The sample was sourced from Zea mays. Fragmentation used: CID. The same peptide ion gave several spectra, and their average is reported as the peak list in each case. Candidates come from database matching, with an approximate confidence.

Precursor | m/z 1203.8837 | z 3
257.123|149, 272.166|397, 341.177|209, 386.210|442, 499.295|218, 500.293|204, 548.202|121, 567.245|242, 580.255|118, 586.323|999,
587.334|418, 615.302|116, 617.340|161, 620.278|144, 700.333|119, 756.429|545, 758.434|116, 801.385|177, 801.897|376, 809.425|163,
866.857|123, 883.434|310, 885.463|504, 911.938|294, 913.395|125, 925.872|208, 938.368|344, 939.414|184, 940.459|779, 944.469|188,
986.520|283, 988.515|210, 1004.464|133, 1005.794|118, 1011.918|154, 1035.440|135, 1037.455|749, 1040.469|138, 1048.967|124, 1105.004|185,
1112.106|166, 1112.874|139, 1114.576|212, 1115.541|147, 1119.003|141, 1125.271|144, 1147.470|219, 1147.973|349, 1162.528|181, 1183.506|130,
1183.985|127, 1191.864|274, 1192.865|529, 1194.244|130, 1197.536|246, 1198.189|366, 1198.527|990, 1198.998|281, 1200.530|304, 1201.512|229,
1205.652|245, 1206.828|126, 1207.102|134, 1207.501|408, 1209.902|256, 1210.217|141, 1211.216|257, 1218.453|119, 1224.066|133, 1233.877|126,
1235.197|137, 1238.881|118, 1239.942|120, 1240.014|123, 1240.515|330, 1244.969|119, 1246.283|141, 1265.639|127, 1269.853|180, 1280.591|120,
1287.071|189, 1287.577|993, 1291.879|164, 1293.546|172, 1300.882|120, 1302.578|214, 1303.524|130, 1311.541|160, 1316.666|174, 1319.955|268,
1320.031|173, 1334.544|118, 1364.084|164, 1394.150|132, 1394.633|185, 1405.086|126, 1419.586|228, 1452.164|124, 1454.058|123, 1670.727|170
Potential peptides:
1. QQYFEQNVYSGGSNEGGYN[Deamidated]GLTTQTEGLSLNPR (prob. 80%)
2. QQYFEQNVYSGGSN[Deamidated]EGGYNGLTTQTEGLSLNPR (prob. 20%)
Annotation (best match):
257.123  b2+
272.166  y2+
386.210  y3+
499.295  y4+
567.245  b4+
586.323  y5+
587.334  y5+ 13C
756.429  y7+
801.385  y15++
885.463  y8+
938.368  b7+
986.520  y9+
1004.464  y19++
1037.455  b8+
1105.004  y21++
1114.576  y10+
1183.506  b9-NH3+
1198.189  precursor-NH3+++
1198.527  precursor-NH3+++ 13C
1200.530  b9+
1287.071  y25++
1287.577  b10+
1316.666  y12+